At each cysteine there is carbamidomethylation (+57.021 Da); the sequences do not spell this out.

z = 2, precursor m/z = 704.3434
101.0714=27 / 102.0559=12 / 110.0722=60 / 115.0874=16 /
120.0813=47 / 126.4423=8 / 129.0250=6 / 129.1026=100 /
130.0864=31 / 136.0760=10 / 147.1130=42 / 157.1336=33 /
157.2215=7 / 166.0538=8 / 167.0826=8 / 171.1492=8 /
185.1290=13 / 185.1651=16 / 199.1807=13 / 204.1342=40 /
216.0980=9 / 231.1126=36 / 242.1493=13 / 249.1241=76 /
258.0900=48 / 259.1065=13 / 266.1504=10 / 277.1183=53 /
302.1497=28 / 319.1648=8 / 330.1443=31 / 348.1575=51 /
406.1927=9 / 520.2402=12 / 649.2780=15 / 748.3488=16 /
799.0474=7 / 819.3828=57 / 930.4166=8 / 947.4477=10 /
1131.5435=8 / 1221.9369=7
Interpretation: EFALQAVENSDGK 0.99
PTMs: none
Formula: C60H94N16O23
Calculated mass: 1406.6678 Da
Bonds covered: 11 of 12
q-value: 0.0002
Protein match: DUF292-domain-containing protein (SMACR_01828, A0A8S9A2Z4)
Position in protein: 129-141
Measured neutral mass: 1406.672 Da
Residues the ladder does not order: E1-F2
Explained peaks: 147.11 = y1; 204.13 = y2; 319.16 = y3; 406.19 = y4; 520.24 = y5; 649.28 = y6; 748.35 = y7; 819.38 = y8; 947.45 = y9; 277.12 = b2; 348.16 = b3; 129.10 = y1-18; 130.09 = y1-17; 930.42 = y9-17; 259.11 = b2-18; 330.14 = b3-18; 102.06 = a1; 249.12 = a2; 157.13 = int AL-28; 185.13 = int AL; 242.15 = int LQ; 101.07 = imm. Q; 120.08 = imm. F

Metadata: The sample was sourced from Sordaria macrospora. The sample: material: mycelium, biotin affinity-enriched proteins; medium: Biomalt maize medium. Protease for the digest: trypsin. Data acquired on Q Exactive HF. The software merged each recognised isotope cluster into one peak at charge 1.